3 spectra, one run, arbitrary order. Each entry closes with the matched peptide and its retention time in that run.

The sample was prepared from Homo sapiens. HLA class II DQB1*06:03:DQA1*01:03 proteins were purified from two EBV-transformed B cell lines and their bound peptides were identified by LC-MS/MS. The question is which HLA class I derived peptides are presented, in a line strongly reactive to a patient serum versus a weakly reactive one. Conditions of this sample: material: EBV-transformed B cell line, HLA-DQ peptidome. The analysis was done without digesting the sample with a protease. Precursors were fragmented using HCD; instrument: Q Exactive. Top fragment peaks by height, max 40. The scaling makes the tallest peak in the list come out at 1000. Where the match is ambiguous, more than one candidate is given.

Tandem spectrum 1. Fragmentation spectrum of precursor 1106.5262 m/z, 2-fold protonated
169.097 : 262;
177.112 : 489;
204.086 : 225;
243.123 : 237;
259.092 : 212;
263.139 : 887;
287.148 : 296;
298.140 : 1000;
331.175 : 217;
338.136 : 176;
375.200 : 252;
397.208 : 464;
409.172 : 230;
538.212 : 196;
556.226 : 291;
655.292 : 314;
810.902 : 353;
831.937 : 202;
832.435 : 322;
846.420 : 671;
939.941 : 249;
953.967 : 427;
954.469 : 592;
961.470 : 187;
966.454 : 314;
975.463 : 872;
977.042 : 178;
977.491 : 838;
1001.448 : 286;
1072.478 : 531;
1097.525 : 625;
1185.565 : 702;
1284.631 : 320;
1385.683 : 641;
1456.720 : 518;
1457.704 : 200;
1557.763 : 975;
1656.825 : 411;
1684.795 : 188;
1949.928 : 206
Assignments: 263.139: y2 +PF, 1001.448: y9, 1072.478: y10 +A, 1185.565: y11 +L, 1284.631: y12 +V, 1385.683: y13 +T, 1456.720: y14 +A, 1557.763: y15 +T, 1656.825: y16 +V, 977.491: y19(2+) +PAE, 259.092: b2 +EE, 556.226: b5 +PAE, 655.292: b6 +V, 1684.795: b16, 939.941: b18(2+) +HG, 1949.928: b19 +A, 975.463: b19(2+), 338.136: b3-18, 409.172: b4-18, 538.212: b5-18, 966.454: b19-18(2+), 1097.525: prec-18(2+), 169.097: internal PA, 298.140: internal EPA, 397.208: internal PAEV
Top hit: EEPAEVTATVLASRDDHGAPF
P(correct): 99%
Runners-up: none
RT (min): 71.3

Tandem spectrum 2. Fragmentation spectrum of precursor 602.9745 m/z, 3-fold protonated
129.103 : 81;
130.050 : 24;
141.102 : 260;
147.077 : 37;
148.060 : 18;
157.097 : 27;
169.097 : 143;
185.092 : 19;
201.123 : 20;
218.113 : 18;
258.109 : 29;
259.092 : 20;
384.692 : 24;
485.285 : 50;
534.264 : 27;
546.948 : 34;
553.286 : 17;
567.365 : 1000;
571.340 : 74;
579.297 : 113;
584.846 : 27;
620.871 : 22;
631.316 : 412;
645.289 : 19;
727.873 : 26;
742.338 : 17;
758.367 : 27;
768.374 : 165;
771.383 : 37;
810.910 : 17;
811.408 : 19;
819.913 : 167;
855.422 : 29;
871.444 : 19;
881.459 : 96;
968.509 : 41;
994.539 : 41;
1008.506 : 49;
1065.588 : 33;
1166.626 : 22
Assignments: 534.264: y5, 631.316: y6 +P, 768.374: y7 +H, 384.692: y7(2+), 881.459: y8 +L, 994.539: y9 +I, 1065.588: y10 +A, 1166.626: y11 +T, 727.873: y14(2+) +SNS, 771.383: y15(2+) +S, 819.913: y16(2+) +P, 546.948: y16(3+), 579.297: y17(3+) +P, 169.097: b2 +AP, 742.338: b8, 810.910: y16-18(2+), 811.408: y16-17(2+), 141.102: a2, 157.097: internal PS-28, 185.092: internal PS
Top hit: APPSSNSTAILHPSSRQG
P(correct): 99%
Runners-up: none
RT (min): 38.2

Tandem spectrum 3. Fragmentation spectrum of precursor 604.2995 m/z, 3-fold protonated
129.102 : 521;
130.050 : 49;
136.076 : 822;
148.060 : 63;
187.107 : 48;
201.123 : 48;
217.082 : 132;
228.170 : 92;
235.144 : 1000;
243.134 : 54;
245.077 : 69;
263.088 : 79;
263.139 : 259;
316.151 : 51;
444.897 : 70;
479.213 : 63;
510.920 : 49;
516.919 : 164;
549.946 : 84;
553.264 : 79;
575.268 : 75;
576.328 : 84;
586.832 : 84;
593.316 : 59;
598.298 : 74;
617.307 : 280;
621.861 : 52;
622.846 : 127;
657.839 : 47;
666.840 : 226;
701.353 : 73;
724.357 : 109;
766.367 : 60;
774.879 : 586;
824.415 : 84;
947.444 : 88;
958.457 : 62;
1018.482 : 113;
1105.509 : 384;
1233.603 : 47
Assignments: 148.060: y1 +E, 263.088: y2 +D, 575.268: y5 +PSK, 947.444: y8 +SER, 1018.482: y9 +A, 1105.509: y10 +S, 553.264: y10(2+), 1233.603: y11 +K, 617.307: y11(2+), 666.840: y12(2+) +V, 724.357: y13(2+) +D, 774.879: y14(2+) +T, 516.919: y14(3+), 824.415: y15(2+) +V, 549.946: y15(3+), 263.139: b2 +YV, 479.213: b4 +TD, 130.050: y1-18, 245.077: y2-18, 657.839: y12-18(2+), 766.367: y14-17(2+), 235.144: a2, 598.298: prec-18(3+), 201.123: internal VT, 217.082: internal TD, 228.170: internal VK, 316.151: internal VTD, 136.076: Y immonium
Top hit: YVTDVKSASERPSKDE
P(correct): 99%
Runners-up: none
RT (min): 28.2